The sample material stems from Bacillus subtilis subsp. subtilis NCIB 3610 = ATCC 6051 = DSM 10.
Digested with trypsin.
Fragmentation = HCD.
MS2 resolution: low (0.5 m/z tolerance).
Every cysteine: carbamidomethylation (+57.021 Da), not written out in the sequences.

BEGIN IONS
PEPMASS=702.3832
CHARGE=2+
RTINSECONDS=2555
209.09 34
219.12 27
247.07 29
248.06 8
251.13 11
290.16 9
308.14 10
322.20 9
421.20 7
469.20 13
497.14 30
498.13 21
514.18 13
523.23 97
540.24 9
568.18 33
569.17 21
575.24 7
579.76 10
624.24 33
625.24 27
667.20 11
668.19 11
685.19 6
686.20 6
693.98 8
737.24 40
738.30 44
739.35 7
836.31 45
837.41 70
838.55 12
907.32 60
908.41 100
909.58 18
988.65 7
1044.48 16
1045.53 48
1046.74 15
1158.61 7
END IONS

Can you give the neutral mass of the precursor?
Result 1402.752 Da; calc: (m/z − 1.00728) × 2.

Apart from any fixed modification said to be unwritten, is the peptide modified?
No, there is none to report.

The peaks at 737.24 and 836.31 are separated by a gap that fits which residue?
The residue matching the gap of 99.07 is valine (V), residue mass 99.07.

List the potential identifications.
DMIHAVLGTKYR (90%)

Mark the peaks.
624.24 = y5 | 737.24 = y6 | 836.31 = y7 | 907.32 = y8 | 1044.48 = y9 | 523.23 = y9^2 | 579.76 = y10^2 | 247.07 = b2 | 497.14 = b4 | 568.18 = b5 | 667.20 = b6 | 837.41 = b8 | 219.12 = a2 | 469.20 = a4 | 540.24 = a5 | 838.55 = b8 isotope

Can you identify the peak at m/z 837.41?
m/z 837.41 = b8; the first 8 residues (DMIHAVLG), charge 1+.

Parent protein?
UDP-N-acetylmuramoyl-tripeptide--D-alanyl-D-alanine ligase (murF, A0AAP1EBE6), residues 146 to 157.

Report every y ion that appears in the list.
y5, y6, y7, y8, y9 and y10.

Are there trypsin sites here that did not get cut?
1 missed, following K10.